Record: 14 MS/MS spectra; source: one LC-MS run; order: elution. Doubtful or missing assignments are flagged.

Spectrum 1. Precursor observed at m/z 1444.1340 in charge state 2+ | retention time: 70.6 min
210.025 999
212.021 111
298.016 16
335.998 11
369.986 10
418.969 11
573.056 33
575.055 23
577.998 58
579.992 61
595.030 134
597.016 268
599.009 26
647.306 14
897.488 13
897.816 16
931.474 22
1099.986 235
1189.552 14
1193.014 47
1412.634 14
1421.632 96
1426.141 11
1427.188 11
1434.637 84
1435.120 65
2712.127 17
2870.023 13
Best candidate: TSAIEADATSGSGSTTMEEEQRQQSER selected as M+1 (confidence 60%); another sequence or form (confidence 40%)
Measured neutral mass: 2886.253 Da (M+1 peak)
Fragment ions: 647.31 = y5, 931.47 = y7, 1099.99 = y20^2+, 1189.55 = y9, 1193.01 = y22^2+, 1434.64 = parent-H2O^2+, 1435.12 = parent-NH3^2+, 2712.13 = b26

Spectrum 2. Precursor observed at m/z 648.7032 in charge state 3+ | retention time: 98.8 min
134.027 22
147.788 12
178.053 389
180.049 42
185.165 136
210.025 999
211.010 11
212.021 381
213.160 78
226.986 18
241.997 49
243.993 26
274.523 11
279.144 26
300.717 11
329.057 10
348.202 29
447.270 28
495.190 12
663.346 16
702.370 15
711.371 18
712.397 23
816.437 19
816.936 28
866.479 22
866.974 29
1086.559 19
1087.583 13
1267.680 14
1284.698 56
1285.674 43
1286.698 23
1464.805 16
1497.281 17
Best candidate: VIVPIHPTPNYPAHFIK selected as M+1 (confidence 70%); another sequence or form (confidence 30%)
Measured neutral mass: 1943.088 Da (M+1 peak)
Fragment ions: 185.17 = a2, 213.16 = b2, 348.20 = y6-NH3^2+, 702.37 = y12-H2O^2+, 711.37 = y12^2+, 816.44 = y14^2+, 816.94 = y14^2+ M+1, 1086.56 = y9

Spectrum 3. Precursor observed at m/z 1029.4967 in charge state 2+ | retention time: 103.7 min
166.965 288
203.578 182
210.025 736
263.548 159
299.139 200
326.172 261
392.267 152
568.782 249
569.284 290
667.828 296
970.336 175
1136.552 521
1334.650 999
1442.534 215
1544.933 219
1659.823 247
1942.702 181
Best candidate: YYAPVEPTPQQAC(+57.02)TLYR selected as M+1 (confidence 60%); another sequence or form (confidence 40%)
Measured neutral mass: 2056.979 Da (M+1 peak)
Fragment ions: 299.14 = a2, 326.17 = internal PVE, 568.78 = y9^2+, 569.28 = y9^2+ M+1, 667.83 = y11^2+, 1136.55 = y9, 1334.65 = y11, 1659.82 = y14

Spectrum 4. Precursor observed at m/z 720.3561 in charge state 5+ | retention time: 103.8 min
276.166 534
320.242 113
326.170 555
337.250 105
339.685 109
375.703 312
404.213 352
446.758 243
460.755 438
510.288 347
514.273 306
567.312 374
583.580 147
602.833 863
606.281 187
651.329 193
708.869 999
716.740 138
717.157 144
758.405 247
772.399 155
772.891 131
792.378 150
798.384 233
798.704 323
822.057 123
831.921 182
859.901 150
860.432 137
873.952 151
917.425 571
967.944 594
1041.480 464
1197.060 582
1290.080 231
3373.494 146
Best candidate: RTAANHVGLVNAPDVFTDEADRPETKWSQDTR selected as M+1 (confidence 99%)
Molecular formula: C153H238N48O53; Calculated monoisotopic mass: 3595.7404 Da; Measured neutral mass: 3596.744 Da (M+1 peak); Order not shown by the fragments: R1-N5, P13-D14, E19-K26, S28-D30, T31-R32
Fragment ions: 276.17 = y2, 326.17 = b6^2+, 375.70 = b7^2+, 404.21 = b8^2+, 460.76 = b9^2+, 510.29 = b10^2+, 514.27 = b5, 567.31 = b11^2+, 602.83 = b12^2+, 606.28 = y5, 651.33 = b6, 708.87 = b14^2+, 716.74 = parent-NH3^5+, 758.41 = b15^2+, 792.38 = y6, 798.38 = y20^3+, 822.06 = y21^3+, 859.90 = y14^2+, 873.95 = b17-NH3^2+, 917.43 = y15^2+, 967.94 = y16^2+, 1041.48 = y17^2+, 1197.06 = y20^2+

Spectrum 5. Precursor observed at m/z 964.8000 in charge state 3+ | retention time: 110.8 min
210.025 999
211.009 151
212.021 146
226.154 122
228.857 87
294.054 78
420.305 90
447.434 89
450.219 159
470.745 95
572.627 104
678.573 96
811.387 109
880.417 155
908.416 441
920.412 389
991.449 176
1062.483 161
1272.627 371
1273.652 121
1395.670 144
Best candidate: YRMPTQMPKFDGPAPIAAPQNMN(+0.98)STK (confidence 70%); YRMPTQMPKFDGPAPIAAPQN(+0.98)MNSTK (confidence 10%); another sequence or form (confidence 20%)
Measured neutral mass: 2891.378 Da
Fragment ions, assuming the first: 226.15 = internal PK, 450.22 = y4, 880.42 = y17^2+, 908.42 = b7, 920.41 = y8, 991.45 = y9, 1062.48 = y10, 1272.63 = y12, 1395.67 = b11

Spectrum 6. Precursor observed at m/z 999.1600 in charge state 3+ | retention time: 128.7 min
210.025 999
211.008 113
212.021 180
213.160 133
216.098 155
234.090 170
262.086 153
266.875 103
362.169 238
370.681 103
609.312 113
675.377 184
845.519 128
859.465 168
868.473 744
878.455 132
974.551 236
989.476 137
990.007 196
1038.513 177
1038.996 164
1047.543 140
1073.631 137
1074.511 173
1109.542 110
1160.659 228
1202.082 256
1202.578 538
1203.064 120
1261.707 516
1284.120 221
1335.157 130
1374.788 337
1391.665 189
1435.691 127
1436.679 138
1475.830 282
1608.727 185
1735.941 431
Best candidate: LVNTYGQAAVNAALGDSWDAVSDKEKDR selected as M+2 (confidence 50%); LVNTYGQAAVN(+0.98)AALGDSWDAVSDKEKDR selected as M+1 (confidence 35%); another sequence or form (confidence 15%)
Measured neutral mass: 2994.458 Da (M+2 peak)
Fragment ions, assuming the first: 213.16 = b2, 675.38 = y5, 1038.51 = y19^2+, 1047.54 = y9, 1109.54 = y21^2+, 1202.08 = y23^2+, 1202.58 = y23^2+ M+1, 1435.69 = y12

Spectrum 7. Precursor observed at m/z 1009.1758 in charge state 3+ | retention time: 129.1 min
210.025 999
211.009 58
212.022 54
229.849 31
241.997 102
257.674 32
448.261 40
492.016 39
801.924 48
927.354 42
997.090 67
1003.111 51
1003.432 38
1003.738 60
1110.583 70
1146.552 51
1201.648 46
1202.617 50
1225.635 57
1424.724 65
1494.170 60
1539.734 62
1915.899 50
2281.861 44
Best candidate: TIRKPC(+57.02)QFDQIVDAQN(+0.98)EKYIEGMLK (confidence 80%); TIRKPC(+57.02)QFDQIVDAQ(+0.98)NEKYIEGMLK (confidence 5%); another sequence or form (confidence 15%)
Measured neutral mass: 3024.506 Da
Fragment ions, assuming the first: 448.26 = y4, 1110.58 = y9, 1146.55 = b9, 1225.64 = y10, 1424.72 = y12, 1539.73 = y13, 1915.90 = b16

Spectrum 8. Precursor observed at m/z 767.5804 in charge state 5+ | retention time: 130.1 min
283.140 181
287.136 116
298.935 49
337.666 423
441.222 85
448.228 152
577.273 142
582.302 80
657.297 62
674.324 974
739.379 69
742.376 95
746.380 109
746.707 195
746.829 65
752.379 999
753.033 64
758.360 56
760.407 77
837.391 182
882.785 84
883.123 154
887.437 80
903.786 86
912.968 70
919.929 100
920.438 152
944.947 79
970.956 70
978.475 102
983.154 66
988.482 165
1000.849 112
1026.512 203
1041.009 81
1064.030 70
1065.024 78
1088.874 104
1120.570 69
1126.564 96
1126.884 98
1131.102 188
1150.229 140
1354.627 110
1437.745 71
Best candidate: ANTPANWLWMPRGPTVVTPLHHTNSSQYPESWR selected as M+3 (confidence 70%); ANTPANWLWMPRGPTVVTPLHHTN(+0.98)SSQYPESWR selected as M+2 (confidence 15%); another sequence or form (confidence 15%)
Measured neutral mass: 3832.866 Da (M+3 peak)
Fragment ions, assuming the first: 283.14 = internal PAN, 287.14 = b3, 337.67 = y5^2+, 448.23 = y3, 577.27 = y4, 582.30 = internal PANWL, 657.30 = y5-NH3, 674.32 = y5, 837.39 = y6, 882.79 = y23^3+, 883.12 = y23^3+ M+1, 919.93 = y15^2+, 920.44 = y15^2+ M+1, 988.48 = y25^3+

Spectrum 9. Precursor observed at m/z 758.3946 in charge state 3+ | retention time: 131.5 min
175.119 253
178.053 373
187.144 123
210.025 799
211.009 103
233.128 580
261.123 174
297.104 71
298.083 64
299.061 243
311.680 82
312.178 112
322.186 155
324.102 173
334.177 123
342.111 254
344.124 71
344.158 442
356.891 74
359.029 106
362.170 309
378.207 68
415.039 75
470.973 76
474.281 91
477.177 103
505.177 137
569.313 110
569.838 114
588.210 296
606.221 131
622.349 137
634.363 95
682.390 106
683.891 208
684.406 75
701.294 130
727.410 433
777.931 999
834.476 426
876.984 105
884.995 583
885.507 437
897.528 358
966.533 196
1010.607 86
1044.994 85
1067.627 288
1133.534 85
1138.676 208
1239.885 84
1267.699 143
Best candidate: C(+39.99)TPYTLTSVEAGISKLEKHR (confidence 70%); another sequence or form (confidence 30%)
Measured neutral mass: 2272.162 Da
Fragment ions: 175.12 = y1, 233.13 = internal PY-CO, 261.12 = internal PY, 312.18 = y2, 324.10 = b3-H2O, 342.11 = b3, 344.16 = internal TPY-H2O, 362.17 = internal TPY, 477.18 = a4, 505.18 = b4, 569.31 = y4, 569.84 = y10^2+, 588.21 = b5-H2O, 606.22 = b5, 634.36 = y11^2+, 682.39 = y5, 683.89 = y12^2+, 701.29 = b6-H2O, 727.41 = y13^2+, 777.93 = y14^2+, 834.48 = y15^2+, 885.00 = y16^2+, 897.53 = y7, 966.53 = y17^2+, 1010.61 = y8, 1067.63 = y9, 1138.68 = y10, 1267.70 = y11

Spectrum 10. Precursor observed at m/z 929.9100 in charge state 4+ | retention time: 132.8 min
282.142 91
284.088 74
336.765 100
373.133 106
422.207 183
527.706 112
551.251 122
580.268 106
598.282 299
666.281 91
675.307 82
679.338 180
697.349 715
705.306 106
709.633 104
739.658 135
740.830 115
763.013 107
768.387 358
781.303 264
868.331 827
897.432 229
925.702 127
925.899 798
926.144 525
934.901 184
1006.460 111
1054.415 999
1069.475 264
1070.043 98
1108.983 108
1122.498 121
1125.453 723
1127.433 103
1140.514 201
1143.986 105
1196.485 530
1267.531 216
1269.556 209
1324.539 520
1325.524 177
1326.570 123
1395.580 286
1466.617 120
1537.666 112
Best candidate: SPPSSAAVAEGDAEGTAETTGFEAAAGAAAW(+15.99)SDDEGSMK selected as M+1 (confidence 90%)
Molecular formula: C153H231N41O65S; Calculated monoisotopic mass: 3714.5751 Da; Measured neutral mass: 3715.611 Da (M+1 peak); Order not shown by the fragments: S1-P3, S4-A7, G11-D12, T16-W31, G36-K39
Fragment ions: 282.14 = b3, 373.13 = internal AEGD, 422.21 = y4, 551.25 = y5, 580.27 = b7-H2O, 598.28 = b7, 666.28 = y6, 679.34 = b8-H2O, 697.35 = b8, 768.39 = b9, 781.30 = y7, 868.33 = y8, 897.43 = b10, 934.90 = y19-H2O^2+, 1069.48 = b12, 1122.50 = b13-H2O, 1140.51 = b13, 1269.56 = b14, 1326.57 = b15

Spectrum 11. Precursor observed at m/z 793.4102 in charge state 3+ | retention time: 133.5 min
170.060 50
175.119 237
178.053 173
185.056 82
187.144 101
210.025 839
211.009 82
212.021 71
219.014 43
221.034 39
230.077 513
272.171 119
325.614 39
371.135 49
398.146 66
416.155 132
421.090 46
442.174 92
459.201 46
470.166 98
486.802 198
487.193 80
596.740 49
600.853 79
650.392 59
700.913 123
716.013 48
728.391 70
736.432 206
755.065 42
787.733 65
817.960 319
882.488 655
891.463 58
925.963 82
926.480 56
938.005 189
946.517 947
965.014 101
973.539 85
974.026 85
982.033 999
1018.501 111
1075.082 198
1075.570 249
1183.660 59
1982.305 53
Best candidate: NN(+0.98)WAQEYATVIDREIVTAKR (confidence 50%); N(+0.98)NWAQEYATVIDREIVTAKR (confidence 45%)
Measured neutral mass: 2377.209 Da
Fragment ions, assuming the first: 175.12 = y1, 230.08 = b2, 398.15 = b3-H2O, 416.16 = b3, 459.20 = a4, 470.17 = b4-NH3, 486.80 = y8^2+, 487.19 = b4, 600.85 = y10^2+, 650.39 = y11^2+, 700.91 = y12^2+, 736.43 = y13^2+, 787.73 = parent-NH3^3+, 817.96 = y14^2+, 882.49 = y15^2+, 938.01 = y16-NH3^2+, 946.52 = y16^2+, 982.03 = y17^2+, 1075.08 = y18^2+

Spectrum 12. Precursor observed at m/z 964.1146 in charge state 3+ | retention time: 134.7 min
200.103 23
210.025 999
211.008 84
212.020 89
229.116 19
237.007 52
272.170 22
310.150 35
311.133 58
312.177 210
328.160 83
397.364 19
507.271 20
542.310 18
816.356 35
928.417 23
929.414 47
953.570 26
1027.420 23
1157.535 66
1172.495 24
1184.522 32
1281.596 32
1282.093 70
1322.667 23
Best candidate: QAQPVENESKFC(+57.02)AMLDLLEEMN(+0.98)HR (confidence 45%); QAQPVENESKFC(+57.02)AMLDLLEEMNHR selected as M+1 (confidence 15%); another sequence or form (confidence 40%)
Measured neutral mass: 2889.322 Da
Fragment ions, assuming the first: 200.10 = b2, 310.15 = b3-H2O, 311.13 = b3-NH3, 312.18 = y2, 328.16 = b3, 929.41 = y7, 1157.54 = y9, 1282.09 = y21^2+

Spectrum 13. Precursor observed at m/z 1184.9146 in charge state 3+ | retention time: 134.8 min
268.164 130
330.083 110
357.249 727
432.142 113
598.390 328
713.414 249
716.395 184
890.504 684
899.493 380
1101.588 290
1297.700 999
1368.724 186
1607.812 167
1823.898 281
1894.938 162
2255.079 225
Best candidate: SLASLYVRPPVTC(+57.02)YTDAC(+57.02)EAPVAMWN(+0.98)GAIPLK selected as M+1 (confidence 90%)
Molecular formula: C159H247N39O47S3; Calculated monoisotopic mass: 3550.7299 Da; Measured neutral mass: 3551.722 Da (M+1 peak); Order not shown by the fragments: S1-R8, P9-Y14, T15-D16, C18-E19, P21-V22, A23-M24, G27-I29, P30-K32
Fragment ions: 268.16 = internal APV, 357.25 = y3, 598.39 = y6, 713.41 = y7, 716.40 = b7-H2O, 890.50 = b8, 899.49 = y8, 1101.59 = y10, 1297.70 = y12, 1368.72 = y13, 1607.81 = b14, 1823.90 = b16, 1894.94 = b17, 2255.08 = b20

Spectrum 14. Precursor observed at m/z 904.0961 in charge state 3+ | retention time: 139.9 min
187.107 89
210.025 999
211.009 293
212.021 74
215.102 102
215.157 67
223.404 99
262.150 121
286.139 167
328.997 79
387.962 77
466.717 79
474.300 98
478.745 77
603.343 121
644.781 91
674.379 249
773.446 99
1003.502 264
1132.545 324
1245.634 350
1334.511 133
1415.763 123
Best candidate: DVALC(+57.02)EAM(+15.99)NGSQGILEDDVAELVSR selected as M+3 (confidence 85%); another sequence or form (confidence 15%)
Molecular formula: C110H183N31O44S2; Calculated monoisotopic mass: 2706.2477 Da; Source protein: Uncharacterized protein (Tc00.1047053511445.130, Q4DIY1); Measured neutral mass: 2709.266 Da (M+3 peak); Order not shown by the fragments: D1-V2, L4-I14, L22-V23, S24-R25
Fragment ions: 187.11 = a2, 215.10 = b2, 262.15 = y2, 286.14 = b3, 474.30 = y4, 603.34 = y5, 674.38 = y6, 773.45 = y7, 1003.50 = y9, 1132.55 = y10, 1245.63 = y11

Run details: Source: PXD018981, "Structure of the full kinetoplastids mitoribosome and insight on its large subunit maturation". The study covers Leishmania tarentolae and Trypanosoma cruzi cruzi. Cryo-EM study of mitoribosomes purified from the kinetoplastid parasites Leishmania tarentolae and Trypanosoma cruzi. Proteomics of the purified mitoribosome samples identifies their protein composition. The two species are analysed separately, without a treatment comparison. Enzyme used for proteolysis: trypsin. The peptides were measured on Q Exactive.